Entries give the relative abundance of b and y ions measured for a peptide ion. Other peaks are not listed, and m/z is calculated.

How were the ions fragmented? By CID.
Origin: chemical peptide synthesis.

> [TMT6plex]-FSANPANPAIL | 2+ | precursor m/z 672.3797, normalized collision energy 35
245.186,3.23 = y2; 413.276,54.84 = y4; 527.319,6.45 = y5; 598.356,6.45 = y6
649.351,9.68 = b4; 695.409,6.45 = y7; 817.441,9.68 = b6; 931.484,100.00 = b7
1099.573,9.68 = b9

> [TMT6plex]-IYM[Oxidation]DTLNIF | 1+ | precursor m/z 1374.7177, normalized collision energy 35
506.297,4.00 = y4; 653.353,3.00 = b3; 768.380,17.00 = b4; 869.407,9.00 = y7
982.512,21.00 = b6; 1032.471,24.00 = y8; 1096.555,41.99 = b7; 1209.639,100.00 = b8

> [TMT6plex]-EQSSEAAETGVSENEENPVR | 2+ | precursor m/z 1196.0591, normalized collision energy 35
359.213,13.00 = b1; 371.240,5.00 = y3; 485.283,29.00 = y4; 487.271,22.00 = b2
574.303,21.00 = b3; 614.326,20.00 = y5; 615.291,8.00 = y11 2+; 661.335,23.00 = b4
743.368,9.00 = y6; 790.378,83.01 = b5; 857.411,54.98 = y7; 861.415,68.99 = b6
932.452,66.99 = b7; 952.927,2.00 = y18 2+; 986.454,13.00 = y8; 1061.495,85.99 = b8
1073.486,72.02 = y9; 1162.542,37.99 = b9; 1172.554,21.00 = y10; 1219.564,27.00 = b10
1229.576,52.00 = y11; 1318.632,45.00 = b11; 1330.623,100.00 = y12; 1405.664,11.00 = b12
1459.666,38.99 = y13; 1530.703,58.01 = y14; 1534.707,20.00 = b13; 1601.740,60.01 = y15
1648.750,7.00 = b14; 1730.783,12.00 = y16; 1777.793,14.00 = b15; 1817.815,14.00 = y17
1904.847,17.00 = y18; 1906.835,18.99 = b16

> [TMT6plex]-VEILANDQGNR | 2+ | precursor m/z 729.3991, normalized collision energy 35
329.239,14.00 = b1; 346.183,2.00 = y3; 458.281,38.99 = b2; 474.242,77.98 = y4
571.365,26.00 = b3; 589.269,3.00 = y5; 684.449,30.00 = b4; 703.312,7.00 = y6
755.486,17.00 = b5; 774.349,17.00 = y7; 869.529,9.00 = b6; 887.433,21.00 = y8
984.556,100.00 = b7; 1000.517,21.00 = y9; 1112.615,8.00 = b8; 1129.560,24.00 = y10
1169.636,2.00 = b9; 1283.679,7.00 = b10

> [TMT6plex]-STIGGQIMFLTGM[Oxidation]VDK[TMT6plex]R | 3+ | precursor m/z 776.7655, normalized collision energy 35
266.692,100.00 = y2 2+; 532.377,16.66 = y2; 886.520,33.33 = b7; 1017.560,16.66 = b8
1796.912,16.66 = b15; 1797.955,16.66 = y14